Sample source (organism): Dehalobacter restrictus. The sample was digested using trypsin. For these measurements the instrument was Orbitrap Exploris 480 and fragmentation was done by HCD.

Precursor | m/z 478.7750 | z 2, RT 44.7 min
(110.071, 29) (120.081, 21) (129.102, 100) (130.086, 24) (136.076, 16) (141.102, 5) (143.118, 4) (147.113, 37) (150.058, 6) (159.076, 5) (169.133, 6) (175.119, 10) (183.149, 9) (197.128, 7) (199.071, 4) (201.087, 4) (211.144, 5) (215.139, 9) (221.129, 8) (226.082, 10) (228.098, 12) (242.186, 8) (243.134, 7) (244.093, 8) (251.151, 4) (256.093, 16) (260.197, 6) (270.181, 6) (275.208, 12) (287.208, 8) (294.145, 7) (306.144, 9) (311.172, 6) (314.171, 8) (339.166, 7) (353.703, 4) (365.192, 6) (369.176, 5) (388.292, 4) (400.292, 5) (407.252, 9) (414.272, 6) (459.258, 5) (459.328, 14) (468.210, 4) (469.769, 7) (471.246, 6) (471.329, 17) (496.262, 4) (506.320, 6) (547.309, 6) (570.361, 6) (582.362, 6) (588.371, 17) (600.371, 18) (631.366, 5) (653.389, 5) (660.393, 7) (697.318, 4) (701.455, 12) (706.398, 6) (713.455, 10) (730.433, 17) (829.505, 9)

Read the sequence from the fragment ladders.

Precursor m/z 478.7750 at 2+ works out to 955.535 Da neutral mass.

y ladder (C-terminus first), start = water + proton (19.018):
y1 147.113: +128.095 = K
y2 260.197: +113.084 = L/I
y3 388.292: +128.095 = K
y4 459.328: +71.036 = A
y5 588.371: +129.043 = E
y6 701.455: +113.084 = L/I
From the end of the y ladder to the whole peptide (MH+): 255.09 = unidentified residues

Here is the b series, read from the N-terminus and starting from a proton (1.007):
b 199.071: +198.064 = unidentified residues
b 256.093: +57.022 = G
b 369.176: +113.083 = L/I

Putting the steps together: [gap 198.064]GLEAKLK. This is not a full sequence. L stands for leucine or isoleucine, which have the same mass.

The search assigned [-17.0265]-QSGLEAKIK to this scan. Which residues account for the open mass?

198.064 Da is [-17.0265]-QS, whose residues add up to 198.064.
Whole peptide: calculated 955.534 Da, measured 955.535.

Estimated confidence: 0.99
Peak identities: 129.102 [y1-H2O], 130.086 [y1-NH3], 147.113 [y1], 199.071 [b2], 228.098 [a3], 242.186 [y2-H2O], 256.093 [b3], 260.197 [y2], 314.171 [int(LEA)], 369.176 [b4], 388.292 [y3], 459.328 [y4], 469.769 [precursor-H2O^2+], 570.361 [y5-H2O], 588.371 [y5], 701.455 [y6]